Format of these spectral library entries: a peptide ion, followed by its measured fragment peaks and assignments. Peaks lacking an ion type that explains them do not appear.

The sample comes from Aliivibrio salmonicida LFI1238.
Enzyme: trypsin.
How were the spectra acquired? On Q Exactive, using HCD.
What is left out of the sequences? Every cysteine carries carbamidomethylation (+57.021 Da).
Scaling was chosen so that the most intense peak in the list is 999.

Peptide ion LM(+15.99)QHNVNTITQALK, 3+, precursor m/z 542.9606
<pre>
129.102/999 = y1-H2O
130.086/269 = y1-NH3
147.113/443 = y1
197.128/137 = b2-CH4SO
242.186/148 = y2-H2O
260.197/229 = y2
301.151/348 = internal TQA
320.647/352 = b5²⁺
331.234/273 = y3
526.243/137 = b4
560.340/852 = y5
640.286/190 = b5
673.424/322 = y6
739.356/158 = b6
774.471/243 = y7
888.515/234 = y8
</pre>
Probability: 99%

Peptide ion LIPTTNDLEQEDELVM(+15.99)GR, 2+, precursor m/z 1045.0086
<pre>
171.113/489 = internal PT-CO
175.119/340 = y1
181.097/404 = internal PT-H2O
199.108/534 = internal PT
199.180/822 = a2
227.175/243 = b2
232.140/615 = y2
315.178/538 = y3-CH4SO
331.125/387 = internal TND
379.176/845 = y3
414.199/278 = internal PTTN
414.245/313 = y4-CH4SO
478.244/519 = y4
527.330/239 = y5-CH4SO
529.225/999 = internal PTTND
591.328/339 = y5
656.372/415 = y6-CH4SO
720.370/410 = y6
771.401/253 = y7-CH4SO
835.397/453 = y7
899.926/310 = y16-CH4SO²⁺
923.418/256 = y16-NH3²⁺
931.924/625 = y16²⁺
964.439/512 = y8
1028.504/492 = y9-CH4SO
1092.498/671 = y9
1157.543/711 = y10-CH4SO
1221.541/769 = y10
1270.628/404 = y11-CH4SO
1334.626/456 = y11
1385.651/237 = y12-CH4SO
1449.654/300 = y12
1499.697/259 = y13-CH4SO
1563.693/240 = y13
</pre>
Probability: 99%

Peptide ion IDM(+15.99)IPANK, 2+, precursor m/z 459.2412
<pre>
70.066/124 = imm. P
84.081/573 = imm. K-NH3
86.097/999 = imm. L/I
101.108/62 = imm. K
129.102/547 = y1-H2O
130.086/115 = y1-NH3
147.113/167 = y1
201.123/45 = a2
229.118/36 = b2
261.156/38 = y2
283.140/30 = internal PAN
376.154/43 = b3
429.245/145 = y4
</pre>
Probability: 99%

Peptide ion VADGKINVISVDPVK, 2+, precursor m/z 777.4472
<pre>
129.102/999 = y1-H2O
130.086/240 = y1-NH3
143.118/160 = a2
147.113/481 = y1
169.133/173 = internal PV-CO
171.113/154 = b2
183.113/79 = internal IS-H2O
186.124/250 = internal GK
197.128/156 = internal PV
200.139/90 = internal IN-CO
201.123/92 = internal IS
228.134/113 = internal IN
246.181/78 = y2
258.145/75 = a3
286.139/91 = b3
301.150/100 = internal DGK
327.202/97 = internal INV
343.162/76 = b4
343.234/777 = y3
458.260/125 = y4
471.257/109 = b5
566.330/98 = b6-H2O
584.341/149 = b6
644.361/192 = y6
757.444/184 = y7
797.449/94 = b8
856.512/75 = y8
970.557/298 = y9
1083.640/272 = y10
1211.652/85 = b12
</pre>
Probability: 99%

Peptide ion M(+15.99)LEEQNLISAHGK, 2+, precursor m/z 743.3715
<pre>
110.071/253 = imm. H
129.102/125 = y1-H2O
186.123/57 = y2-H2O
195.087/106 = internal HG
197.128/205 = b2-CH4SO
204.134/282 = y2
233.132/999 = a2
241.081/66 = internal EE-H2O
259.092/59 = internal EE
261.126/562 = b2
296.135/74 = internal SAH
323.183/86 = y3-H2O
326.170/182 = b3-CH4SO
341.193/395 = y3
390.169/357 = b3
412.229/129 = y4
455.214/54 = b4-CH4SO
499.262/546 = y5
519.211/45 = b4
612.346/283 = y6
711.367/54 = precursor-CH4SO²⁺
711.869/59 = precursor-CH4SO²⁺ M+1
725.428/110 = y7
839.473/165 = y8
950.508/74 = y9-NH3
967.535/79 = y9
1078.562/49 = y10-H2O
1096.573/199 = y10
1207.609/46 = y11-H2O
1225.618/156 = y11
</pre>
Probability: 99%

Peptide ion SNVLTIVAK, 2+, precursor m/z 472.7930
<pre>
72.081/281 = imm. V
84.081/101 = imm. K-NH3
86.097/999 = imm. L/I
87.056/146 = imm. N
129.102/186 = y1-H2O
130.086/67 = y1-NH3
147.113/153 = y1
174.087/212 = a2
185.055/93 = b2-NH3
185.165/79 = internal VL-CO
187.144/82 = internal LT-CO
197.128/51 = internal LT-H2O
201.123/59 = y2-NH3
202.082/750 = b2
213.160/83 = internal VL
215.139/119 = internal LT
218.150/140 = y2
284.124/46 = b3-NH3
301.150/74 = b3
314.207/58 = y6-NH3²⁺
317.218/87 = y3
531.350/201 = y5
644.433/93 = y6
743.501/48 = y7
</pre>
Probability: 99%